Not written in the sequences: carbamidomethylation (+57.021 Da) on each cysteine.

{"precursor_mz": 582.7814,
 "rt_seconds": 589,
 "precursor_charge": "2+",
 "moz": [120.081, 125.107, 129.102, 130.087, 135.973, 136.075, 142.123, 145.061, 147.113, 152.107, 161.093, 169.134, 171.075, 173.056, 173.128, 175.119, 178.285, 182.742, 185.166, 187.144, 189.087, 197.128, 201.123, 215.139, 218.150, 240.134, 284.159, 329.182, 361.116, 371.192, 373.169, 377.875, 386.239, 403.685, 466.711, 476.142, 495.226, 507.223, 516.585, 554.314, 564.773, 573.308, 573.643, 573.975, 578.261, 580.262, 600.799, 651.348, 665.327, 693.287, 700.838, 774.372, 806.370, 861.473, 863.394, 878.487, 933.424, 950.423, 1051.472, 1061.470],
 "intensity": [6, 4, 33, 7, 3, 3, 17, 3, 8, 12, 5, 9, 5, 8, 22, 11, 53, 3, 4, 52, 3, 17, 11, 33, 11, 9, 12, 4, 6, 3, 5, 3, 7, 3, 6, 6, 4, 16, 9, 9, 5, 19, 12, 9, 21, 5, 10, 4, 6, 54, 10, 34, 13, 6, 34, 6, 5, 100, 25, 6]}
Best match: LTSGIDACEAK
Probability: 99%
PTMs: only the fixed ones; Elemental formula: C47H81N13O19S; Theoretical neutral mass: 1163.5492 Da; Source protein: Serine/threonine-protein kinase 31 (Stk31, Q99MW1); Protein's organism: Mus musculus
Fragment ions: 129.102 is y1-H2O | 130.087 is y1-NH3 | 145.061 is int. SG | 147.113 is y1 | 161.093 is int. TS-CO | 171.075 is int. TS-H2O | 187.144 is a2 | 189.087 is int. TS | 197.128 is b2-H2O | 201.123 is y2-NH3 | 215.139 is b2 | 218.150 is y2 | 284.159 is b3-H2O | 329.182 is y3-H2O | 361.116 is int. ACE | 373.169 is int. SGID | 403.685 is y7++ | 466.711 is y9-H2O++ | 476.142 is int. DACE | 507.223 is y4 | 578.261 is y5 | 693.287 is y6 | 806.370 is y7 | 863.394 is y8 | 950.423 is y9 | 1051.472 is y10

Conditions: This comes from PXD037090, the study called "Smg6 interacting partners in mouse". The biological source of the sample is Mus musculus. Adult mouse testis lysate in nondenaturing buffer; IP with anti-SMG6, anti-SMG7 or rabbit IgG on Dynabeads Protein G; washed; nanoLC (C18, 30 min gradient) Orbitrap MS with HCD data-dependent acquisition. Recorded for this sample: material: chromatoid body from testis; genotype: control (Smg6 floxed, Ngn3-Cre negative); extract: DDX4 immunoprecipitation (chromatoid body isolation). Digestion was done with trypsin. Precursors were fragmented using HCD; instrument: LTQ Orbitrap Elite.